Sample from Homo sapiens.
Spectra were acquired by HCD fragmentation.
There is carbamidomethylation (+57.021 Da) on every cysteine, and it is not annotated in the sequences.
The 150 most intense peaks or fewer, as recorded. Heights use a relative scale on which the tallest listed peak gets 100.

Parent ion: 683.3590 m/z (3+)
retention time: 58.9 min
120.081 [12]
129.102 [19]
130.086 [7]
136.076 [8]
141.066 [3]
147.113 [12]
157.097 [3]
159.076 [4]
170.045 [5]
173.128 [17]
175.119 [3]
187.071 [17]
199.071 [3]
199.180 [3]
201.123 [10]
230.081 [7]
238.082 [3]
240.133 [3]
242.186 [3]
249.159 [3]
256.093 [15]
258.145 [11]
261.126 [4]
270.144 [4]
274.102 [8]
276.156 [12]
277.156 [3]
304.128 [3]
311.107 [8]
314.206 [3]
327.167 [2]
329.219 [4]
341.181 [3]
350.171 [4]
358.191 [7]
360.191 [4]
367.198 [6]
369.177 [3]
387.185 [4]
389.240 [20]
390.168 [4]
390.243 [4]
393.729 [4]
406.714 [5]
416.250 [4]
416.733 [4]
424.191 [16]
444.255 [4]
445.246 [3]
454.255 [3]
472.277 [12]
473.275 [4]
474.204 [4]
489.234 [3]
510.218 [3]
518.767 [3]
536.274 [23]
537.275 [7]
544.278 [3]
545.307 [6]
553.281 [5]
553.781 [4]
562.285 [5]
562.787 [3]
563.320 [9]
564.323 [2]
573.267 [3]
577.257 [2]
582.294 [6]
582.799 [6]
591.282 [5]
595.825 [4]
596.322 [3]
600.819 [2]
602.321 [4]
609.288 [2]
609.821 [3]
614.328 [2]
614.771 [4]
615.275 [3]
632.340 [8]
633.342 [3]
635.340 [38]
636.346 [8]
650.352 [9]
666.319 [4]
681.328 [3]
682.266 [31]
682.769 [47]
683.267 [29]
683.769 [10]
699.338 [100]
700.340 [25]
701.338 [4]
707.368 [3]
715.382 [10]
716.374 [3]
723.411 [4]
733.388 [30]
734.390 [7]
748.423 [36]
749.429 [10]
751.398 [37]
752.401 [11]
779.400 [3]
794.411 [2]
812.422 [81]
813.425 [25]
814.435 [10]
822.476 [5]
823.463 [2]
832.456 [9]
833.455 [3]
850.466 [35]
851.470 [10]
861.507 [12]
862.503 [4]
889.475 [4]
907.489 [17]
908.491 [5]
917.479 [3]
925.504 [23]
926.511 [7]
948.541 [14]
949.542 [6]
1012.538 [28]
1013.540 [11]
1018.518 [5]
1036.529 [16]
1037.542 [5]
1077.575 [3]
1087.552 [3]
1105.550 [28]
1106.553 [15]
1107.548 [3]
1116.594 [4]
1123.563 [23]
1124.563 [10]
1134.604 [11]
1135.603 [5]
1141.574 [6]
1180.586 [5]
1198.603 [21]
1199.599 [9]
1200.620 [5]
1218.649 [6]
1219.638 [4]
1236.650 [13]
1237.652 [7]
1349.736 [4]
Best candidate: KLSSFSTVGESLLYM(ox)LEK [confident]
Mass error: +0.2 ppm
Source protein: Neuroglobin (NGB, Q9NPG2)
Residues: 102-119
Order not shown by the fragments: K1-L2
Peak identities: 147.113: y1 +K; 276.156: y2 +E; 389.240: y3 +L; 536.274: y4 +M(ox); 699.338: y5 +Y; 350.171: y5++; 812.422: y6 +L; 406.714: y6++; 925.504: y7 +L; 1012.538: y8 +S; 1141.574: y9 +E; 1198.603: y10 +G; 242.186: b2 +KL; 329.219: b3 +S; 416.250: b4 +S; 563.320: b5 +F; 650.352: b6 +S; 751.398: b7 +T; 850.466: b8 +V; 907.489: b9 +G; 1036.529: b10 +E; 518.767: b10++; 1123.563: b11 +S; 562.285: b11++; 1236.650: b12 +L; 1349.736: b13 +L; 129.102: y1-H2O; 130.086: y1-NH3; 258.145: y2-H2O; 472.277: y4-CH4SO; 635.340: y5-CH4SO; 681.328: y5-H2O; 748.423: y6-CH4SO; 794.411: y6-H2O; 861.507: y7-CH4SO; 948.541: y8-CH4SO; 1134.604: y10-CH4SO; 1180.586: y10-H2O; 545.307: b5-H2O; 632.340: b6-H2O; 733.388: b7-H2O; 367.198: b7-H2O++; 832.456: b8-H2O; 416.733: b8-H2O++; 889.475: b9-H2O; 445.246: b9-H2O++; 1018.518: b10-H2O; 1105.550: b11-H2O; 553.281: b11-H2O++; 609.821: b12-H2O++; 822.476: a8; 157.097: internal VG; 159.076: internal GE-CO; 173.128: internal LS-CO; 187.071: internal GE; 201.123: internal LS; 249.159: internal LY-CO; 256.093: internal GES-H2O; 261.126: internal M(ox)L; 274.102: internal GES; 277.156: internal LY; 311.107: internal YM(ox); 314.206: internal SLL; 387.185: internal TVGE; 390.168: internal M(ox)LE; 424.191: internal LYM(ox); 537.275: internal LLYM(ox); 120.081: Imm-F; 136.076: Imm-Y; 390.243: y3 isotope; 553.781: b11-H2O++ isotope; 562.787: b11++ isotope; 564.323: b5 isotope; 633.342: b6-H2O isotope; 636.346: y5-CH4SO isotope; 700.340: y5 isotope; 701.338: y5 2nd isotope; 734.390: b7-H2O isotope; 749.429: y6-CH4SO isotope; 752.401: b7 isotope; 813.425: y6 isotope; 814.435: y6 2nd isotope; 833.455: b8-H2O isotope; 851.470: b8 isotope; 908.491: b9 isotope; 926.511: y7 isotope; 949.542: y8-CH4SO isotope; 1013.540: y8 isotope; 1037.542: b10 isotope; 1106.553: b11-H2O isotope; 1107.548: b11-H2O 2nd isotope; 1124.563: b11 isotope; 1135.603: y10-CH4SO isotope; 1199.599: y10 isotope; 1237.652: b12 isotope